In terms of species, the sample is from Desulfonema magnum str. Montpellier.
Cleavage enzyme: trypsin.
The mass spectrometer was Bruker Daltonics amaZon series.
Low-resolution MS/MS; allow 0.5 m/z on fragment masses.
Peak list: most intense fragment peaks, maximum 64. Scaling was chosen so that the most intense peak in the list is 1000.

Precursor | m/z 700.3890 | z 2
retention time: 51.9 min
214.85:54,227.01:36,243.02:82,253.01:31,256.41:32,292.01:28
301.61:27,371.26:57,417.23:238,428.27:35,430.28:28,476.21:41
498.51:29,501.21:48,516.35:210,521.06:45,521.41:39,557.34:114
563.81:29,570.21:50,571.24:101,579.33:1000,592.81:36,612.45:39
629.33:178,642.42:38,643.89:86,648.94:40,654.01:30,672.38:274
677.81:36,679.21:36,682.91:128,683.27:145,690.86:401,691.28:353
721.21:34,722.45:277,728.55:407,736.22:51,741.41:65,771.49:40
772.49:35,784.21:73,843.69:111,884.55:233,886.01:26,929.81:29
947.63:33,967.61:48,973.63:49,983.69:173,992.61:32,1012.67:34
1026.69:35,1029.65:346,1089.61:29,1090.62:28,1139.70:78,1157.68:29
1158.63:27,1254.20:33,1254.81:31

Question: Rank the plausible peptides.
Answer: IEKGEDVIVGVNK
Confidence: 99%
Lower-ranked matches: none in contention

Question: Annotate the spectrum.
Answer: 371.26 = b3; 417.23 = y4; 428.27 = b4; 516.35 = y5; 557.34 = b5; 579.33 = y11 2+; 612.45 = y6-NH3; 629.33 = y6; 643.89 = y12 2+; 672.38 = b6; 691.28 = precursor-H2O 2+; 728.55 = y7; 771.49 = b7; 843.69 = y8; 884.55 = b8; 983.69 = b9; 1029.65 = y10; 1157.68 = y11

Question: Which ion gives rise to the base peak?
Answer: m/z 579.33 is y11 2+: the last 11 residues (KGEDVIVGVNK), charge 2+.

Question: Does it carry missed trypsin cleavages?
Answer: Total missed: 1 (after K3).